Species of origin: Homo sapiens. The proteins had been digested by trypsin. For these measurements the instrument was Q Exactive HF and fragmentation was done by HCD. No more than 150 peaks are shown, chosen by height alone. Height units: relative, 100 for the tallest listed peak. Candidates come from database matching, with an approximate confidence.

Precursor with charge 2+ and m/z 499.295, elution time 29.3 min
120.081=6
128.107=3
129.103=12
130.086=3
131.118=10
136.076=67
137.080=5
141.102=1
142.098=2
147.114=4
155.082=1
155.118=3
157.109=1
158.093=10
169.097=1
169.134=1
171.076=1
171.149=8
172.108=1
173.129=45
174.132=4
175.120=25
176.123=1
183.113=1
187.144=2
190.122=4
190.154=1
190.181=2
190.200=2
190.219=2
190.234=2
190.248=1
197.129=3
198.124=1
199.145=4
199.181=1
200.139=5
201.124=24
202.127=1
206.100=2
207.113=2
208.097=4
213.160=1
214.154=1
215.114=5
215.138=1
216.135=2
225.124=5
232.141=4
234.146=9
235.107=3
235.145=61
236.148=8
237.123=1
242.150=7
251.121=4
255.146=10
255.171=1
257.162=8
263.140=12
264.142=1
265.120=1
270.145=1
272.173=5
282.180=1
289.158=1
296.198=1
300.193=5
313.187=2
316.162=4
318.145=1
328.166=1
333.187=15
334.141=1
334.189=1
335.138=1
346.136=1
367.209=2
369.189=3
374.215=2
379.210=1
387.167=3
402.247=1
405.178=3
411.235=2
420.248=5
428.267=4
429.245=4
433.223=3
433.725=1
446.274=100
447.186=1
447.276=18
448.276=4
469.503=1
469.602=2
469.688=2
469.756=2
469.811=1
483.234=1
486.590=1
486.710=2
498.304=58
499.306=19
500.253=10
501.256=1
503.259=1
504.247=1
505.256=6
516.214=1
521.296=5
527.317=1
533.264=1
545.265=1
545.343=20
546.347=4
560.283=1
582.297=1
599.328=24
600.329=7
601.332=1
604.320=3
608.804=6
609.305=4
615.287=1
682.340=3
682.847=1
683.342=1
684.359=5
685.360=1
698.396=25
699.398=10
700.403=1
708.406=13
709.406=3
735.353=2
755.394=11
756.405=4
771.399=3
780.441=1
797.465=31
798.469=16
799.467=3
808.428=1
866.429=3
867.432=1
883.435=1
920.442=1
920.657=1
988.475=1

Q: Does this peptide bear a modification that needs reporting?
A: Modifications to report: none.

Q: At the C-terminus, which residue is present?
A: R = arginine.

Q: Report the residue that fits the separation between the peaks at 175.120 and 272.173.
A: The difference is 97.053, which corresponds to proline (P), residue mass 97.053.

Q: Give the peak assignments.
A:
  157.109 y1-H2O
  158.093 y1-NH3
  173.129 a2
  174.132 a2 isotope
  175.120 y1
  176.123 y1 isotope
  183.113 b2-H2O
  201.124 b2
  202.127 b2 isotope
  255.146 y2-NH3
  272.173 y2
  282.180 b3-H2O
  300.193 b3
  369.189 y3-NH3
  483.234 y4-NH3
  582.297 y5-NH3
  599.328 y5
  600.329 y5 isotope
  601.332 y5 2nd isotope
  698.396 y6
  699.398 y6 isotope
  700.403 y6 2nd isotope
  708.406 b7-H2O
  709.406 b7-H2O isotope
  780.441 y7-NH3
  797.465 y7
  798.469 y7 isotope
  799.467 y7 2nd isotope

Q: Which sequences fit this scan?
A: TVVVVNNPR [almost certain]
Likely co-fragmented peptide: LQAYTSVSK/2 at m/z 498.77, with y1 147.114, y2 234.146, b2 242.150, b3 313.187, y4 420.248, y5 521.296, y6 684.359, y7 755.394